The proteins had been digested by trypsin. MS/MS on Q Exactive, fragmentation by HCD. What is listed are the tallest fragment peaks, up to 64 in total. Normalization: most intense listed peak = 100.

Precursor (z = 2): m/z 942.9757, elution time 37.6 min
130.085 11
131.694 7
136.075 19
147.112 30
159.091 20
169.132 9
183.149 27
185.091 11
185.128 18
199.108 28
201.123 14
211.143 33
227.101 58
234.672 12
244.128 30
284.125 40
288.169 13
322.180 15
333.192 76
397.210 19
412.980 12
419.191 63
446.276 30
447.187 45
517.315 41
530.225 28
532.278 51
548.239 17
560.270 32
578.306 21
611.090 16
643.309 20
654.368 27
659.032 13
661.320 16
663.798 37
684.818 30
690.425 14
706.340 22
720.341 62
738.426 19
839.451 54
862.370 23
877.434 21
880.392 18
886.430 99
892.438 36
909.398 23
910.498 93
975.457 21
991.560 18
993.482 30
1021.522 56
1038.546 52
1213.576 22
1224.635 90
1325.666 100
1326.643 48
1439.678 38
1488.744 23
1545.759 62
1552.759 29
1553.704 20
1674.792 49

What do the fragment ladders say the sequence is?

The neutral mass is 1883.937 Da for the 2+ precursor at m/z 942.9757.

y ions: C-terminus first, starting mass water plus a proton (19.018):
y1 147.112: +128.094 = K
y2 333.192: +186.080 = W
y3 446.276: +113.084 = L/I
y4 517.315: +71.039 = A
y5 654.368: +137.053 = H
y7 839.451: +185.083 = a gap consistent with A + N, or G + Q
y8 910.498: +71.047 = A
y9 1038.546: +128.048 = Q
y10 1224.635: +186.089 = W
y11 1325.666: +101.031 = T
y12 1488.744: +163.078 = Y
y13 1545.759: +57.015 = G
y14 1674.792: +129.033 = E
Interval from the last y ion to the full peptide (MH+): 210.15 = a gap consistent with L/I + P

b series, reading in from the N-terminus, initial value a proton (1.007):
b2 211.143: +210.136 = a gap consistent with L/I + P
b(n) 397.210: +186.067 = a gap consistent with W, or A + D, or E + G
b(n) 560.270: +163.060 = Y
b(n) 661.320: +101.050 = T
b(n) 975.457: +314.137 = a gap consistent with Q + W
b(n) 1439.678: +464.221 = a gap, left open
b(n) 1552.759: +113.081 = L/I
From the end of the b ladder to the whole peptide (MH+, less water): 314.17 = a gap consistent with K + W

Result: [gap 210.136]EGYTWQA[gap 185.083]HALWK, incomplete where a mass is shown. L stands for leucine or isoleucine, which have the same mass.

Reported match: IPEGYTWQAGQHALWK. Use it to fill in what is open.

The gap of 210.136 is IP, calculated 210.137.
The gap of 185.083 is GQ, calculated 185.080.
Whole peptide: calculated 1883.932 Da, measured 1883.937.

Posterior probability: 0.99
Annotated peaks: y1-NH3 130.09 | Imm-Y 136.08 | y1 147.11 | Imm-W 159.09 | a2 183.15 | internal-AL 185.13 | internal-PE-CO 199.11 | b2 211.14 | internal-PE 227.10 | internal-PEG 284.13 | b3-H2O 322.18 | y2 333.19 | b4 397.21 | y3 446.28 | internal-PEGY 447.19 | y4 517.32 | a5 532.28 | internal-PEGYT 548.24 | b5 560.27 | b6-H2O 643.31 | y5 654.37 | b6 661.32 | b12++ 684.82 | b13++ 720.34 | y7 839.45 | y15-H2O++ 877.43 | y15++ 886.43 | y8 910.50 | b8 975.46 | y9-NH3 1021.52 | y9 1038.55 | b11-H2O 1213.58 | y10 1224.64 | y11 1325.67 | b13 1439.68 | y12 1488.74 | y13 1545.76 | b14 1552.76 | y14 1674.79